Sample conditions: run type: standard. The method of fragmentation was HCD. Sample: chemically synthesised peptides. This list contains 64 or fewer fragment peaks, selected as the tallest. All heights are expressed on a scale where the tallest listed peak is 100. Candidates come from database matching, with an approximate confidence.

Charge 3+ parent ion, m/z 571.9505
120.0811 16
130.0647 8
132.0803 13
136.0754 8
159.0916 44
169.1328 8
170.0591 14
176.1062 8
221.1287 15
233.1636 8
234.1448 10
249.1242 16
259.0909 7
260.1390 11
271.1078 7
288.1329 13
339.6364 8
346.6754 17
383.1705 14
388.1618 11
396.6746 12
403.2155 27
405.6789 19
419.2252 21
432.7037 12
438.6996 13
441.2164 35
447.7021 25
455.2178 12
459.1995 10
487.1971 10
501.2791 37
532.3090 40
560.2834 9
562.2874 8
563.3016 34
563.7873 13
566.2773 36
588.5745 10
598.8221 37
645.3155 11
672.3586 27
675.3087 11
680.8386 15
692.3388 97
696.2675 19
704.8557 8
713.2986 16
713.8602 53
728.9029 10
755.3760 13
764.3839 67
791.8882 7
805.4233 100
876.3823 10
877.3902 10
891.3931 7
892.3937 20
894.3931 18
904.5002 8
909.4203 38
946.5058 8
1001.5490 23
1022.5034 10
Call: WTGGHSSPVLC(+57.02)LNASK (secure, 99%)
Theoretical neutral mass: 1712.8304 Da
Precursor mass error: -0.4 ppm
Bond coverage: 9 of 15
Stretches of unproven order: G3-S7, N13-A14, S15-K16
Interpreted peaks:
Imm-W 159.09
y2+ 234.14
a2+ 260.14
b2+ 288.13
y6++ 346.68
C(+57.02)LN internal 388.16
b8-H2O++ 396.67
y7++ 403.22
b8++ 405.68
y4+ 419.23
b9++ 455.22
C(+57.02)LNA internal 459.20
y9++ 501.28
y5+ 532.31
parent-NH3+++ 566.28
y6-NH3+ 675.31
y6+ 692.34
y14-H2O++ 704.86
b7+ 713.30
y14++ 713.86
y15-H2O++ 755.38
y15++ 764.38
y7+ 805.42
y8+ 904.50
b9+ 909.42
y9+ 1001.55
b10+ 1022.50